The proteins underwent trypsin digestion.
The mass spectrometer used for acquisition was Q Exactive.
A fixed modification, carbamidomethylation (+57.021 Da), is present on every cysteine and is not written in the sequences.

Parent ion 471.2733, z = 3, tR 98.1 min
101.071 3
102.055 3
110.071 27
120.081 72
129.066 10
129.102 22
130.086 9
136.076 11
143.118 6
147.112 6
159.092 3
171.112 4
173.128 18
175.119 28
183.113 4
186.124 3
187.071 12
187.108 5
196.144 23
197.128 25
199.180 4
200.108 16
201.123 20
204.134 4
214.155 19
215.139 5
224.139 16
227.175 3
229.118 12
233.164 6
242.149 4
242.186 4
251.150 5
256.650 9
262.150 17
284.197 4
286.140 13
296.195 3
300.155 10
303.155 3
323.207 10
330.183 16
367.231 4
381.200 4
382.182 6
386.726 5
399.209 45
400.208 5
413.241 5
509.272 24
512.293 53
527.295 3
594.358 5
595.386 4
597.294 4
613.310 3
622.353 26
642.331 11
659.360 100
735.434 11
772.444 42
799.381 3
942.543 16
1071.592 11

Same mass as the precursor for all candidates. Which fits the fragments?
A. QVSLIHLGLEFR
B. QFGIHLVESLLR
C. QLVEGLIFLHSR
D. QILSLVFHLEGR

Pick C, QLVEGLIFLHSR. Matched b and y ion counts: 1 for A, 1 for B, 13 for C and 2 for D.

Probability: 0.99
Marked peaks:
a1	101.071
immonium E	102.055
immonium H	110.071
immonium F	120.081
internal-GL-CO	143.118
internal-GL	171.112
y1	175.119
internal-EG	187.071
internal-LI-CO	199.180
y3++	200.108
internal-VE-CO	201.123
a2	214.155
b2-H2O	224.139
internal-LI	227.175
internal-VE	229.118
b2	242.149
internal-LH	251.150
y4++	256.650
y2	262.150
internal-GLI	284.197
internal-VEG	286.140
internal-EGL	300.155
b3-H2O	323.207
y5++	330.183
y3-H2O	381.200
y3-NH3	382.182
y6++	386.726
y3	399.209
internal-EGLI	413.241
b5-H2O	509.272
y4	512.293
y9-H2O++	527.295
b6-H2O	622.353
y5-NH3	642.331
y5	659.360
b7-H2O	735.434
y6	772.444
y8	942.543
y9	1071.592